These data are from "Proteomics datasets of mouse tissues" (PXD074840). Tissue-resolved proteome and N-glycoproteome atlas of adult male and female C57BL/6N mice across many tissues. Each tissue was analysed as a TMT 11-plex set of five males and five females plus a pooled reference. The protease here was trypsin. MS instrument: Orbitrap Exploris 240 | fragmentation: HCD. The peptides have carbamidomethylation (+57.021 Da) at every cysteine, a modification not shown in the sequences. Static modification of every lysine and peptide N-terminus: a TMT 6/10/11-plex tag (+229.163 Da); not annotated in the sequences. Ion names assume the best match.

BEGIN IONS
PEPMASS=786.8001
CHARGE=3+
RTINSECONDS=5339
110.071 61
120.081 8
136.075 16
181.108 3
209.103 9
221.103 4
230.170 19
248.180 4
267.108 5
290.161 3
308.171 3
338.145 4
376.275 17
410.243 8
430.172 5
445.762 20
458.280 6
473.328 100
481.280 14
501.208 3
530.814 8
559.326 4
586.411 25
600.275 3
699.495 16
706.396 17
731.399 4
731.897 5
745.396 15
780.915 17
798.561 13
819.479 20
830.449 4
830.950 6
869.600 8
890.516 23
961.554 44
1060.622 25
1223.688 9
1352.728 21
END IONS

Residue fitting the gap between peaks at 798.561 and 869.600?
Gap of 71.039 observed, consistent with residue mass 71.037 for alanine (A).

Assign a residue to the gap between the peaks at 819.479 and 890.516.
Delta = 71.037; match: alanine (A) (residue mass 71.037).

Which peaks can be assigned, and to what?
[(376.275, "y1 +K"), (473.328, "y2 +P"), (586.411, "y3 +L"), (699.495, "y4 +I"), (798.561, "y5 +V"), (869.600, "y6 +A"), (458.280, "b2 +LD"), (559.326, "b3 +T"), (706.396, "b4 +F"), (819.479, "b5 +L"), (890.516, "b6 +A"), (961.554, "b7 +A"), (1060.622, "b8 +V"), (1223.688, "b9 +Y"), (1352.728, "b10 +E"), (745.396, "b11²⁺ +H"), (780.915, "b12²⁺ +A"), (830.449, "b13²⁺ +V"), (181.108, "internal-HA-CO"), (209.103, "internal-HA"), (267.108, "internal-EH"), (308.171, "internal-HAV"), (338.145, "internal-EHA"), (430.172, "internal-YEH"), (501.208, "internal-YEHA"), (110.071, "Imm-H"), (120.081, "Imm-F"), (136.075, "Imm-Y"), (230.170, "cleaved tag"), (830.950, "b13²⁺ M+1")]

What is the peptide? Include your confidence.
- LDTFLAAVYEHAVILPK (prob. 99%)

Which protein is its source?
Pantetheinase (Vnn1, Q9Z0K8), residues 24 to 40.

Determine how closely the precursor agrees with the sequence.
The calculated m/z is 786.7994, so the error is +0.9 ppm.

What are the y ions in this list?
y1, y2, y3, y4, y5 and y6.

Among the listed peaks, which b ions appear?
b2, b3, b4, b5, b6, b7, b8, b9, b10, b11, b12 and b13.